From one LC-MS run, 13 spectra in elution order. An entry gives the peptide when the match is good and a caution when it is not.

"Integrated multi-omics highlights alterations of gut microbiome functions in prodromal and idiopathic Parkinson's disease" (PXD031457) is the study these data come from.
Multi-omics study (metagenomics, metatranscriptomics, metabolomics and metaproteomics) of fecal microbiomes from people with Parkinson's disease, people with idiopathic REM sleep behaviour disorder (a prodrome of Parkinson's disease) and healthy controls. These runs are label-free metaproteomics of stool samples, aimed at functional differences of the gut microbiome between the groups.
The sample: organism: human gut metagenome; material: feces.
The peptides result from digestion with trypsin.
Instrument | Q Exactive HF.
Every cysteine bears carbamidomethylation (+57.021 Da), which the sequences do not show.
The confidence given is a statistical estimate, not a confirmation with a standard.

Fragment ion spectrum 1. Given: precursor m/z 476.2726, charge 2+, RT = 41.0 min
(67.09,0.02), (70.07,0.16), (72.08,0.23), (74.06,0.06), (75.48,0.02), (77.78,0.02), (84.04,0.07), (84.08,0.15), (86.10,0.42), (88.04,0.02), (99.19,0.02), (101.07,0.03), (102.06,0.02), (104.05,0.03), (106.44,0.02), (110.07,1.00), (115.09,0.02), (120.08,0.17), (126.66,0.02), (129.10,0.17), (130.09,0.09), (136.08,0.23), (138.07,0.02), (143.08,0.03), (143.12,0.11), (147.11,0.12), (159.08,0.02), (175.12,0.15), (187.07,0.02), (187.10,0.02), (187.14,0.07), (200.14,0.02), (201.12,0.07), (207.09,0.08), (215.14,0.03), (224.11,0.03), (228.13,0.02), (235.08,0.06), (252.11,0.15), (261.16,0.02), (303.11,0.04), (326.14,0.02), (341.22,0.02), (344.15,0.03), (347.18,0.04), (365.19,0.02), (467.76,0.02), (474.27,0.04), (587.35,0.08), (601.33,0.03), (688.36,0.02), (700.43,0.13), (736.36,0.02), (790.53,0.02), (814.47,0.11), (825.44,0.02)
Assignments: y1+ +R 175.12 | y4+ +IGE 474.27 | y5+ +L 587.35 | y6+ +L 700.43 | y7+ +N 814.47 | b2+ +HN 252.11 | b3+ +L 365.19 | y3-NH3+ 344.15 | b2-NH3+ 235.08 | b3-H2O+ 347.18 | a2+ 224.11 | parent-NH3++ 467.76 | internal-GE-CO 159.08 | internal-GE 187.07 | internal-NL-CO 200.14 | internal-NL 228.13 | internal-NLL 341.22 | imm. E-H2O 84.04 | imm. L/I 86.10 | imm. E 102.06 | imm. H 110.07
Suggested sequence: HNLLIGER
How sure: good
Lower-ranked matches: none in contention
Modifications: none | Calculated monoisotopic mass: 950.5298 Da | Intensity explained: 53%

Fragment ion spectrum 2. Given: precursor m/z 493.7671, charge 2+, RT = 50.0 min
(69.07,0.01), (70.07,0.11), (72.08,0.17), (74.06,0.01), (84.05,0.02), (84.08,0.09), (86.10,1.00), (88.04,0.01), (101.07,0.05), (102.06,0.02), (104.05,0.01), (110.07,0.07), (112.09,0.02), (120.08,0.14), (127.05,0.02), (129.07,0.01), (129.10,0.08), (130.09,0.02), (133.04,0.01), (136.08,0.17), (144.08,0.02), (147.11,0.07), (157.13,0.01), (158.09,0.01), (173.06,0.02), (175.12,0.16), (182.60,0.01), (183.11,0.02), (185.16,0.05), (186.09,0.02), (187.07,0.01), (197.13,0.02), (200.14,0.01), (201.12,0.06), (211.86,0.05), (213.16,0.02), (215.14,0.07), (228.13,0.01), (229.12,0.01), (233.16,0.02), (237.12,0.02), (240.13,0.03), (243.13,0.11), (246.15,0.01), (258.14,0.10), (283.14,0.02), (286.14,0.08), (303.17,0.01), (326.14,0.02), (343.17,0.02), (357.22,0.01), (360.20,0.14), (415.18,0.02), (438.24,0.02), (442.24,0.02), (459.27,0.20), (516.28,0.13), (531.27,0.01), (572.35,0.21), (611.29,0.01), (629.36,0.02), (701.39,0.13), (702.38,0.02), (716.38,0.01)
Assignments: y1+ +R 175.12 | y3+ +AN 360.20 | y5+ +VI 572.35 | y6+ +E 701.39 | b2+ +DG 173.06 | b3+ +I 286.14 | b4+ +E 415.18 | y1-NH3+ 158.09 | y3-NH3+ 343.17 | a1+ 88.04 | a3+ 258.14 | internal-VI-CO 185.16 | internal-AN 186.09 | internal-EV-CO 201.12 | internal-VI 213.16 | internal-IE-CO 215.14 | internal-EV 229.12 | internal-IE 243.13 | imm. V 72.08 | imm. E-H2O 84.05 | imm. L/I 86.10 | imm. E 102.06 | imm. R-NH3 112.09
Suggested sequence: DGIEVIANR
How sure: tentative
Lower-ranked matches: none in contention

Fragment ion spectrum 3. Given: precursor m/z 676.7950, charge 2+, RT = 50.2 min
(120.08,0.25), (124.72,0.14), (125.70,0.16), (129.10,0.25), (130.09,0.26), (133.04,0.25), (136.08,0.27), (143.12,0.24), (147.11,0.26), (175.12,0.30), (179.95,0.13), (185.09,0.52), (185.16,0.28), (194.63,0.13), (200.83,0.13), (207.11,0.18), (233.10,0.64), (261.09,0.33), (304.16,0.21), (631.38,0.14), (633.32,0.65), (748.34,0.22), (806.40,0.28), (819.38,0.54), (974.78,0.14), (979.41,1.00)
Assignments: -
Suggested sequence: no peptide assigned

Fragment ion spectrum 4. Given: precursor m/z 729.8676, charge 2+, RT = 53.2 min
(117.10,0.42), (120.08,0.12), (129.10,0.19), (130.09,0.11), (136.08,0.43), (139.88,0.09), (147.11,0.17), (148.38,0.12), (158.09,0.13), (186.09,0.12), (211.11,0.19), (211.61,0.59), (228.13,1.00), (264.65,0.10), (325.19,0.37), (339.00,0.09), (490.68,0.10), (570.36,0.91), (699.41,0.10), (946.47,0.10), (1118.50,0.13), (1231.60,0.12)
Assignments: y1+ +K 147.11 | y5+ 570.36 | y8+ +CTD 946.47 | y11+ +IGD 1231.60 | b2+ +VQ 228.13 | y1-H2O+ 129.10 | y1-NH3+ 130.09 | b2-NH3+ 211.11 | internal-PQV 325.19
Suggested sequence: VQIGDCTDPQVVK
How sure: good
Lower-ranked matches: none in contention
Modifications: only the fixed ones | Calculated monoisotopic mass: 1457.7184 Da | Intensity explained: 56%

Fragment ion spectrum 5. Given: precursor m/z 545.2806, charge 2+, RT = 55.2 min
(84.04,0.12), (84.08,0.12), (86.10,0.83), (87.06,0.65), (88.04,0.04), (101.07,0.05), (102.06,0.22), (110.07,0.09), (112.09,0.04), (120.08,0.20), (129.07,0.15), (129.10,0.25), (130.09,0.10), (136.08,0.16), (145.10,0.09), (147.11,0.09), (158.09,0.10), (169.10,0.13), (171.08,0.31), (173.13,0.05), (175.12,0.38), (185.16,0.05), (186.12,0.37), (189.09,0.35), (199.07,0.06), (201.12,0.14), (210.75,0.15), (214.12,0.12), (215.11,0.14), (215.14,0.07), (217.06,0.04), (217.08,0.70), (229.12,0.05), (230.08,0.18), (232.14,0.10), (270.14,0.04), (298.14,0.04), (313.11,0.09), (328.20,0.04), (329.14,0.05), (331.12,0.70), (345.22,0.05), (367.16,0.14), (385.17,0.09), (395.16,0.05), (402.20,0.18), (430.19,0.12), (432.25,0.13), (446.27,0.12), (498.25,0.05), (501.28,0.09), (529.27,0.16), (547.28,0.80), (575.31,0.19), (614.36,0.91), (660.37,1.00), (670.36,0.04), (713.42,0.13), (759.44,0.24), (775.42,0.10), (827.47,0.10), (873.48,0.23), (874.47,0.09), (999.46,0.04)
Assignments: y1+ +R 175.12 | y2+ +G 232.14 | y3+ +I 345.22 | y4+ +S 432.25 | y6+ +DL 660.37 | y7+ +V 759.44 | y8+ +N 873.48 | b2+ +ES 217.08 | b3+ +N 331.12 | b4+ +V 430.19 | y1-NH3+ 158.09 | y2-NH3+ 215.11 | y3-NH3+ 328.20 | b2-H2O+ 199.07 | b3-H2O+ 313.11 | a1+ 102.06 | a2+ 189.09 | a4+ 402.20 | internal-LS-CO 173.13 | internal-NV-CO 186.12 | internal-LS 201.12 | internal-NV 214.12 | internal-DL 229.12 | internal-NVD 329.14 | imm. E-H2O 84.04 | imm. L/I 86.10 | imm. N 87.06 | imm. D 88.04 | imm. R-NH3 112.09
Suggested sequence: ESNVDLSIGR
How sure: tentative
Lower-ranked matches: ESNDVLSIGR (speculative)
The peaks leave doubt about the order of one residue pair.

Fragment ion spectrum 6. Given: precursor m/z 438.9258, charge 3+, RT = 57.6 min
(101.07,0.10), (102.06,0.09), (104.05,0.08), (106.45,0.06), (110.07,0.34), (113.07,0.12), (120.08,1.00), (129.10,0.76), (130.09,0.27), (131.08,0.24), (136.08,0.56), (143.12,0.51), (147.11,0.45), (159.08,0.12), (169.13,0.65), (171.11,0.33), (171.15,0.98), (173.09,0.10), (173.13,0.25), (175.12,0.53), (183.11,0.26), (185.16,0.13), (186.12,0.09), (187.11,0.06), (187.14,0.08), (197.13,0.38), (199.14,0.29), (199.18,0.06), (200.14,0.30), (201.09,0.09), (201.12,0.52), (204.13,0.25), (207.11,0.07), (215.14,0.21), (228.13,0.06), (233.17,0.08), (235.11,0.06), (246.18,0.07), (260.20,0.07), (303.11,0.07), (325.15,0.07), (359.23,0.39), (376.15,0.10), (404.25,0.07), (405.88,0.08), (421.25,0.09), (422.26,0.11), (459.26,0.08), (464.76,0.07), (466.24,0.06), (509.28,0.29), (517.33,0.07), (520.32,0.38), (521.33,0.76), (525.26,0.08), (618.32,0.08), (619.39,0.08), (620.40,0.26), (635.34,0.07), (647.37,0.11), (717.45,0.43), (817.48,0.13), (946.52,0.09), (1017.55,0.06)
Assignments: y1+ +K 147.11 | y2+ +G 204.13 | y4+ +SL 404.25 | y5+ +L 517.33 | y8+ +GDK 817.48 | y9+ +E 946.52 | y10+ +A 1017.55 | y10++ 509.28 | b2+ +VV 199.14 | y1-H2O+ 129.10 | y1-NH3+ 130.09 | y2-H2O+ 186.12 | y2-NH3+ 187.11 | y9-H2O++ 464.76 | a2+ 171.15 | imm. E 102.06
Suggested sequence: VVVAEGDKLSLGK
How sure: firm
Lower-ranked matches: none in contention
Modifications: none | Calculated monoisotopic mass: 1313.7555 Da | Intensity explained: 27%

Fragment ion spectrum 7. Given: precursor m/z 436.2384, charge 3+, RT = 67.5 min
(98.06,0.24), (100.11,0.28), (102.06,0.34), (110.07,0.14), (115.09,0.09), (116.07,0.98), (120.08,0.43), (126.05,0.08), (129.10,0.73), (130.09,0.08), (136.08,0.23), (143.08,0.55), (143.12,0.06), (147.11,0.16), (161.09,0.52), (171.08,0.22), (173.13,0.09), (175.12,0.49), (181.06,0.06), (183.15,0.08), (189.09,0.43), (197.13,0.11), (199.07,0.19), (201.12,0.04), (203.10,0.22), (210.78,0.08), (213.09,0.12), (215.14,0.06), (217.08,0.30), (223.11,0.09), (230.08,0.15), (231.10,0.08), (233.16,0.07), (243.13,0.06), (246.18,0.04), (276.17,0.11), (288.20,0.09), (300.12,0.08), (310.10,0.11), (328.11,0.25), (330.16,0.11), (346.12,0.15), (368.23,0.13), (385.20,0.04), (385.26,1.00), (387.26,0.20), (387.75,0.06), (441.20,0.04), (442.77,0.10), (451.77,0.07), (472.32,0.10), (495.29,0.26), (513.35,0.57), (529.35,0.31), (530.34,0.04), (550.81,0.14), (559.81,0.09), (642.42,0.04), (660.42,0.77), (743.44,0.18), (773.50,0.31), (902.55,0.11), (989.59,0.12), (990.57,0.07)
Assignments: y1+ +R 175.12 | y2+ +L 288.20 | y3+ +P 385.26 | y10++ 559.81 | b2+ +TS 189.09 | y3-NH3+ 368.23 | y10-H2O++ 550.81 | b2-H2O+ 171.08 | a2+ 161.09 | imm. Y 136.08
Suggested sequence: TSYDALTGLPLR
How sure: tentative
Lower-ranked matches: none in contention

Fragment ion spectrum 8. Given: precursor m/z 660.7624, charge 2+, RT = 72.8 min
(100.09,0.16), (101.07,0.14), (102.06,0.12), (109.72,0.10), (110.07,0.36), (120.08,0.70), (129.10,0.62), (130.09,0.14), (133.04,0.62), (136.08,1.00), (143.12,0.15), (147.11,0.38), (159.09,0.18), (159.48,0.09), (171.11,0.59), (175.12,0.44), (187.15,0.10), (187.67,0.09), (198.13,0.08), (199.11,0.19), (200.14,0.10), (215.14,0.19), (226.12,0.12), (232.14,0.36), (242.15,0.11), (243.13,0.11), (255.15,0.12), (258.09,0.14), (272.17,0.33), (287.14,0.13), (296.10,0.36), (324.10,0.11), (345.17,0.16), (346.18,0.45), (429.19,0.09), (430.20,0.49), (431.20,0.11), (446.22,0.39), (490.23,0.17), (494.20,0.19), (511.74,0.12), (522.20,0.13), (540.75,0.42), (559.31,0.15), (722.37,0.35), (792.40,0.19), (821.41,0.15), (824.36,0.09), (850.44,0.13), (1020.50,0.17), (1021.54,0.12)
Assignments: -
Suggested sequence: no peptide assigned

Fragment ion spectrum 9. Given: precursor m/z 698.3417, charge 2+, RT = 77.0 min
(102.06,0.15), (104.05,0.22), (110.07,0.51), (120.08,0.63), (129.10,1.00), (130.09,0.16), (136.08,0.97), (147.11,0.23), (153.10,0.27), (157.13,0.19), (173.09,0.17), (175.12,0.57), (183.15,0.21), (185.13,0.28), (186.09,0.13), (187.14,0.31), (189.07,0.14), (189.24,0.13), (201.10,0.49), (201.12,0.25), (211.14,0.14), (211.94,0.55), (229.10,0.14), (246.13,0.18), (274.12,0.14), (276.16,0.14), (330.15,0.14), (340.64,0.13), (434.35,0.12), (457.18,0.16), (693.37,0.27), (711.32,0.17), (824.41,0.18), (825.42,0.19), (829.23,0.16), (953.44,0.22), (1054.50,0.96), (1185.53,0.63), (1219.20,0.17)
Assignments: -
Suggested sequence: unknown

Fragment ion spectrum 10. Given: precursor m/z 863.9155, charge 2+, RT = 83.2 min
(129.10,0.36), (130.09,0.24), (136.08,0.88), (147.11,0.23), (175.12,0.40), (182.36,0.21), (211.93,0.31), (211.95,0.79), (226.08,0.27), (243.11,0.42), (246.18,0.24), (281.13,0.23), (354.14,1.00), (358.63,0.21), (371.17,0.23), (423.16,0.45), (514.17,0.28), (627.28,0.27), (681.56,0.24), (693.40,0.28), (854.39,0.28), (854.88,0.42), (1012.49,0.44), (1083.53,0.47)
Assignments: y1+ +K 147.11 | y2+ +V 246.18 | y6+ 693.40 | y9+ +FGD 1012.49 | y10+ +A 1083.53 | b2+ +QN 243.11 | b3+ +Q 371.17 | y1-H2O+ 129.10 | y1-NH3+ 130.09 | b2-NH3+ 226.08 | b3-NH3+ 354.14 | b4-NH3+ 514.17 | imm. Y 136.08
Suggested sequence: QNQCIAFGDGLNYVK
How sure: firm
Lower-ranked matches: none in contention
Modifications: only the fixed ones | Calculated monoisotopic mass: 1725.8145 Da | Intensity explained: 59%

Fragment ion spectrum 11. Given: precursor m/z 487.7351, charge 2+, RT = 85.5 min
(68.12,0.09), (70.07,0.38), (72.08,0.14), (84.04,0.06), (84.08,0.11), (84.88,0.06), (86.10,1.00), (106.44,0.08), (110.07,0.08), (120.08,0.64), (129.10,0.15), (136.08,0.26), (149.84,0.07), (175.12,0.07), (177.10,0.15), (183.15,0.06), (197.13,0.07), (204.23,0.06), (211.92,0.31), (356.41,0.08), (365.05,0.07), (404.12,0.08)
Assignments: -
Suggested sequence: no reliable match

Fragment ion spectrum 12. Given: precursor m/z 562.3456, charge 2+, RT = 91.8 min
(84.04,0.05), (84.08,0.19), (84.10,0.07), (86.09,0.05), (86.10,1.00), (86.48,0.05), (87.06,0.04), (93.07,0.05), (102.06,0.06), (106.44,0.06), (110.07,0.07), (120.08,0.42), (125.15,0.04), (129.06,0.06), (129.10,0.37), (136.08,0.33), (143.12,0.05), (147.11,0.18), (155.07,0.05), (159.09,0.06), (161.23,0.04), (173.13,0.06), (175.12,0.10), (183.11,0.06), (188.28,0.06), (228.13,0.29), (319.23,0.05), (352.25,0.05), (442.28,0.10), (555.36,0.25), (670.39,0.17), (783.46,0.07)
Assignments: y1+ +R 175.12 | y4+ +PAV 442.28 | y5+ +I 555.36 | y6+ +D 670.39 | y7+ +L 783.46 | b2+ +GA 129.06 | b3+ +V 228.13 | imm. L/I 86.10
Suggested sequence: GAVLLDIPAVR
How sure: good
Lower-ranked matches: none in contention
Modifications: none | Calculated monoisotopic mass: 1122.6761 Da | Intensity explained: 45%

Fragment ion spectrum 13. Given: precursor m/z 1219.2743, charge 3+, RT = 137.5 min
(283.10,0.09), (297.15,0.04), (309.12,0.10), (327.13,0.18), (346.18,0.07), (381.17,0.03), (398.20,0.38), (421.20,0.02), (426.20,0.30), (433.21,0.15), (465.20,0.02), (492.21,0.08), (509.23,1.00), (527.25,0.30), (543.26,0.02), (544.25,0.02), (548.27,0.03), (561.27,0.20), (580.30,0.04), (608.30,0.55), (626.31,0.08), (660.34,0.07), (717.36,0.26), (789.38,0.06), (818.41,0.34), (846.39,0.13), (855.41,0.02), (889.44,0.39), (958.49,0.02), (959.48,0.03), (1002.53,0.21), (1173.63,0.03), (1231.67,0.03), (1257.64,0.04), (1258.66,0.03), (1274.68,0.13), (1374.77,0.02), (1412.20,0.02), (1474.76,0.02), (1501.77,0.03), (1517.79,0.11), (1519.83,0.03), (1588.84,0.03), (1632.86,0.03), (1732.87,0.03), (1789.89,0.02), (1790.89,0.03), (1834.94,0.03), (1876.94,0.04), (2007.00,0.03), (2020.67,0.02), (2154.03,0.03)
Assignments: -
Suggested sequence: unidentified